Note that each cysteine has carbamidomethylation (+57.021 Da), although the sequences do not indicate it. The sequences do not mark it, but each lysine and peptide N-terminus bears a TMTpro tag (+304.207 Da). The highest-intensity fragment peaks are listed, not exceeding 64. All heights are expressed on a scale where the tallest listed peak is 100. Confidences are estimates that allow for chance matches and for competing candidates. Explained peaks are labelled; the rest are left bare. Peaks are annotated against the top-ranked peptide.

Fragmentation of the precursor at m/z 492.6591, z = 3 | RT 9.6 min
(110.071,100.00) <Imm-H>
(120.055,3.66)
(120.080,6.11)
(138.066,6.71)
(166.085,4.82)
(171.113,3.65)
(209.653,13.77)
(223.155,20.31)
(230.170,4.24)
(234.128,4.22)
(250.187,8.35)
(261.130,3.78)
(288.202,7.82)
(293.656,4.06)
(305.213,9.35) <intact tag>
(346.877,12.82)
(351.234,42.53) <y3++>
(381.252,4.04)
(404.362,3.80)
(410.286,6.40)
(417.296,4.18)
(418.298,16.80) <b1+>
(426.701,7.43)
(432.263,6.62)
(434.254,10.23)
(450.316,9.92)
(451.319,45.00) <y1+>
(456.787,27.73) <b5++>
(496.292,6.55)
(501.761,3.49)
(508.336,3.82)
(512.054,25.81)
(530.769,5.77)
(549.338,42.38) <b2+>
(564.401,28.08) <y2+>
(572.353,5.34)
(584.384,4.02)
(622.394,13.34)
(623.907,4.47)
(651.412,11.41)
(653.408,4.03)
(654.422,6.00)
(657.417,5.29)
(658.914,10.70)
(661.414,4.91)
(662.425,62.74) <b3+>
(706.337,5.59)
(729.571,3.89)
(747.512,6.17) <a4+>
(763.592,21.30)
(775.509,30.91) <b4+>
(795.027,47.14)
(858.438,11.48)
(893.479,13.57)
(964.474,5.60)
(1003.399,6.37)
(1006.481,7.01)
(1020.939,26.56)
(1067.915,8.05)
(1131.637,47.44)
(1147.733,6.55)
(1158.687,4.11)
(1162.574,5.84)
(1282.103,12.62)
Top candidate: LMLLHIK
Estimated confidence: 0.99
Chemical formula: C57[13C]14H124N12[15N]4O14S | Share of listed intensity explained: 45% | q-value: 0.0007 | Stretches of unproven order: none

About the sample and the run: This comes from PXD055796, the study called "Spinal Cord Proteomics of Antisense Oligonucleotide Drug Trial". The origin of the sample is Homo sapiens. Recorded for this sample: run type: fraction series; material: spinal cord tissue; extract: high-pH reversed-phase peptide fraction; fraction: 58. Proteins were proteolysed with trypsin. These are HCD spectra acquired on Orbitrap Astral.